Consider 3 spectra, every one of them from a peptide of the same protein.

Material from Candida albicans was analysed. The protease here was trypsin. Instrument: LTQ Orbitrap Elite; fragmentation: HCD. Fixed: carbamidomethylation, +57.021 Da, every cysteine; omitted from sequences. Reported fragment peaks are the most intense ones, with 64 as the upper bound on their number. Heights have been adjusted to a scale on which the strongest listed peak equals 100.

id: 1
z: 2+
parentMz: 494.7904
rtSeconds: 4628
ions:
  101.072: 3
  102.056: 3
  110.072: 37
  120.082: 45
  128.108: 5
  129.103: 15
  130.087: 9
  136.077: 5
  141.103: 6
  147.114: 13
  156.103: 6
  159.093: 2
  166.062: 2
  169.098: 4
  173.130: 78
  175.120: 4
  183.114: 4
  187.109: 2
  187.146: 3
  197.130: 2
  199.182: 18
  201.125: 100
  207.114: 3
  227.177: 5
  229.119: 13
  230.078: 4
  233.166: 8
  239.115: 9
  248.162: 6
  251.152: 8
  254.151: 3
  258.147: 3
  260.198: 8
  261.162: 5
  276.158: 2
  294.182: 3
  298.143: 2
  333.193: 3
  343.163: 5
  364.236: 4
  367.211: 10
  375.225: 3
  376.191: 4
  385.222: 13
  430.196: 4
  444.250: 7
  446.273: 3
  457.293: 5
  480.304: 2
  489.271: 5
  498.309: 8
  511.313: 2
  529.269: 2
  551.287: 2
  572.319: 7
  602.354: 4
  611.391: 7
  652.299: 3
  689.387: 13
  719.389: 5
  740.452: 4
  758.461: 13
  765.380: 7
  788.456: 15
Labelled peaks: 201.125 [b2], 173.130 [a2], 129.103 [y1-18], 788.456 [y7], 689.387 [y6], 147.114 [y1], 130.087 [y1-17], 260.198 [y2], 489.271 [y4], 343.163 [int. LND], 602.354 [y5], 169.098 [int. VS-18], 430.196 [int. SLND], 183.114 [b2-18], 230.078 [int. ND], 375.225 [y3], 187.109 [int. VS]
Match: SIVSLNDLK (0.99)
Probably mixed in: DIFLIHTK (2+), giving 229.119 [b2], 248.162 [y2], 376.191 [b3], 385.222 [y3], 498.309 [y4], 611.391 [y5], 758.461 [y6]

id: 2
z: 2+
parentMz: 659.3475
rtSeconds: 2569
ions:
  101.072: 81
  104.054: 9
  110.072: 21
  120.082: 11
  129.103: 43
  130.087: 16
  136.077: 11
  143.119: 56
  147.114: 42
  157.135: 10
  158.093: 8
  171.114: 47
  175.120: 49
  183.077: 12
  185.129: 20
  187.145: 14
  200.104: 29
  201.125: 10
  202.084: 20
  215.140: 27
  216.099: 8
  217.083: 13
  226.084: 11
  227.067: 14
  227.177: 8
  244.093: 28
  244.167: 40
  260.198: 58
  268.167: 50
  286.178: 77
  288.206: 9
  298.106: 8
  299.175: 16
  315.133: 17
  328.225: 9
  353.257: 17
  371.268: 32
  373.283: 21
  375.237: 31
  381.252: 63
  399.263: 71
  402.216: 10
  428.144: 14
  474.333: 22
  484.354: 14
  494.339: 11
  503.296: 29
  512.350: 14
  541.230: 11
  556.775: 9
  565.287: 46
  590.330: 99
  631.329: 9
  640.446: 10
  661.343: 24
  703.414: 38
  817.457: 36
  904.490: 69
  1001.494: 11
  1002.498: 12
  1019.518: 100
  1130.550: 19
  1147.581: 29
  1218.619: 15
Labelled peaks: 1019.518 [y9], 590.330 [y5], 101.072 [immonium Q], 904.490 [y8], 143.119 [a2], 175.120 [y1], 171.114 [b2], 565.287 [y10-18(2+)], 703.414 [y6], 817.457 [y7], 375.237 [y3], 200.104 [int. AQ], 503.296 [y4], 1147.581 [y10], 244.093 [int. QD], 202.084 [int. SN], 1130.550 [y10-17], 315.133 [int. AQD], 299.175 [b3], 1218.619 [y11], 1002.498 [y9-17], 201.125 [int. LS], 288.206 [y2], 158.093 [y1-17], 216.099 [int. SQ]
Match: VAQDSNLSQSLR (0.99)

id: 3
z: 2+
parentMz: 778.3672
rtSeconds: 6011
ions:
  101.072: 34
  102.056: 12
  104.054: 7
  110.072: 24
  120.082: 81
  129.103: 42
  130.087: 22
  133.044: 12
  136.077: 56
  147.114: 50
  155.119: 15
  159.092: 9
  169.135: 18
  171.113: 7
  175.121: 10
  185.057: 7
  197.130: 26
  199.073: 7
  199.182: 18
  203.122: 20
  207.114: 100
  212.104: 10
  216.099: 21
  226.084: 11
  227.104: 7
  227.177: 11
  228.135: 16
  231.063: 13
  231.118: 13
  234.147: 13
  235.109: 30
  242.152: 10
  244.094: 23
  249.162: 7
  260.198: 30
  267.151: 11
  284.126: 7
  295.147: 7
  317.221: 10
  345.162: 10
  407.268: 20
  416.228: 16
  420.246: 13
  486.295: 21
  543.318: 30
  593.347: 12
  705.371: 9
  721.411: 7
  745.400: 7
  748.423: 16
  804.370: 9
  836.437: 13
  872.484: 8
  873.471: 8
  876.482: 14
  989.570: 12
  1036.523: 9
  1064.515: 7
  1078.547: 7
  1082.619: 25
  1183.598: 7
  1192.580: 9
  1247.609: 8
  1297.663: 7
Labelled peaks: 207.114 [a2], 120.082 [immonium F], 147.114 [y1], 129.103 [y1-18], 101.072 [immonium Q], 260.198 [y2], 235.109 [b2], 130.087 [y1-17], 407.268 [y3], 836.437 [y6], 593.347 [y4], 102.056 [immonium E], 1192.580 [y9], 159.092 [immonium W], 1078.547 [y8], 721.411 [y5]
Match: SFENNQDQWFLK (0.99)
Probably mixed in: VMNEPLDGLTPEIK (2+), giving 231.118 [b2], 345.162 [b3], 486.295 [y4], 872.484 [y8], 1082.619 [y10]

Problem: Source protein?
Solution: Nucleoporin Nup120/160 beta-propeller domain-containing protein (CAALFM_C401660WA, A0A1D8PLF7).

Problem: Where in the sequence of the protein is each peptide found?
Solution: VAQDSNLSQSLR (979-990), SFENNQDQWFLK (1063-1074), SIVSLNDLK (1088-1096).

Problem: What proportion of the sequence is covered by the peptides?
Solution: In residues: 33 of 1114, or 3%.